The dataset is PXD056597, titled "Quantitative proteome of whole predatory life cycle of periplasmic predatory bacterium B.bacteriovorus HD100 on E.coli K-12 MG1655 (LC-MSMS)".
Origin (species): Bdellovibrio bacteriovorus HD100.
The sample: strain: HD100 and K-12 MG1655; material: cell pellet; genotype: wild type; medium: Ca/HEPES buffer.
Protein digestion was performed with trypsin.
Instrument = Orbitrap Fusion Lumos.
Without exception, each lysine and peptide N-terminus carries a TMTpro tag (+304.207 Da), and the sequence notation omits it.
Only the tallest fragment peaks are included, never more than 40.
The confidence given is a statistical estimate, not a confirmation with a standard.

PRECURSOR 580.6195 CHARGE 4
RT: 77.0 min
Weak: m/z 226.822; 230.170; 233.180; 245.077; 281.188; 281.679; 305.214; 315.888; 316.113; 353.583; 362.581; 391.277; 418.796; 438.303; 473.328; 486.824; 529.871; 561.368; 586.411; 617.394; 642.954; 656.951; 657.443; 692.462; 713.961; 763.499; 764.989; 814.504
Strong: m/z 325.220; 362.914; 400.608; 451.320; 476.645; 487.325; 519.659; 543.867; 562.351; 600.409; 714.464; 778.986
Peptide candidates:
1. KVHLLLDEALQK: 99%
Molecular formula: C88[13C]21H186N20[15N]6O27
Precursor mass error: -0.8 ppm
Share of listed intensity explained: 84%
Bond coverage: 9 of 11
Organism: Bdellovibrio bacteriovorus
Residues whose order the peaks leave open: K1-V2, L10-Q11
Explained peaks: internal-DE (245.077) | y_2-NH3²⁺ (281.679) | intact tag (305.214) | internal-DEA (316.113) | b_3³⁺ (325.220) | b_4³⁺ (362.914) | b_5³⁺ (400.608) | b_2²⁺ (418.796) | b_6³⁺ (438.303) | y_1 (451.320) | b_7³⁺ (476.645) | b_3²⁺ (487.325) | b_8³⁺ (519.659) | b_4²⁺ (543.867) | y_2-H2O (561.368) | y_2-NH3 (562.351) | b_5²⁺ (600.409) | b_6²⁺ (656.951) | y_3 (692.462) | b_7²⁺ (714.464) | y_4 (763.499) | b_8²⁺ (778.986) | b_9²⁺ (814.504)